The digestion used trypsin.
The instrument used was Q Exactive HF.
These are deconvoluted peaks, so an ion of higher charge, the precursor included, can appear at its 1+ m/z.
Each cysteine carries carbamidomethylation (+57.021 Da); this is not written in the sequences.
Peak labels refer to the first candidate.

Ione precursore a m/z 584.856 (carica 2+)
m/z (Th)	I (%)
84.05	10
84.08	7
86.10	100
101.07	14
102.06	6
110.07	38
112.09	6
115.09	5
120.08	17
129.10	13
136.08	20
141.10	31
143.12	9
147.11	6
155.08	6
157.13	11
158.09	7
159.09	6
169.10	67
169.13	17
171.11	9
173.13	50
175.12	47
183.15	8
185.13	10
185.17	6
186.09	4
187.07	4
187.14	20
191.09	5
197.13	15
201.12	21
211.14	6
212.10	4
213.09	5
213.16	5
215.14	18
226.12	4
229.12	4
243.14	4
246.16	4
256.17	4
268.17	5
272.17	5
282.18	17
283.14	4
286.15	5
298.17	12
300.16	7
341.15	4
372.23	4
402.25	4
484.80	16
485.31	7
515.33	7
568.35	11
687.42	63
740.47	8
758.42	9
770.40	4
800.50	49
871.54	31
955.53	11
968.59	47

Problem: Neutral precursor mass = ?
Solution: 1167.697 Da, calculated as (m/z − 1.00728) × 2.

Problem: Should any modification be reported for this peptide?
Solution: No.

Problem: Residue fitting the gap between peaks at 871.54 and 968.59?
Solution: Delta = 97.05; match: proline (P) (residue mass 97.05).

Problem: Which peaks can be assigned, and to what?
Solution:
ion	m/z
y1 +R	175.12
y3 +VQ	402.25
y4 +L	515.33
y6 +TA	687.42
y7 +I	800.50
y8 +A	871.54
y9 +P	968.59
y9^2	484.80
b2 +TV	201.12
b3 +P	298.17
y1-17	158.09
a2	173.13
int(PA-28)	141.10
int(AI-28)	157.13
int(PA)	169.10
int(VP-28)	169.13
int(AI)	185.13
int(LV-28)	185.17
int(IT-28)	187.14
int(VP)	197.13
int(LV)	213.16
int(IT)	215.14
int(VPA)	268.17
int(PAI)	282.18
imm(Q-17)	84.05
imm(L/I)	86.10
imm(Q)	101.07
imm(R-17)	112.09

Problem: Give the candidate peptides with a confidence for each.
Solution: {"TVPAITALVQR": 0.99}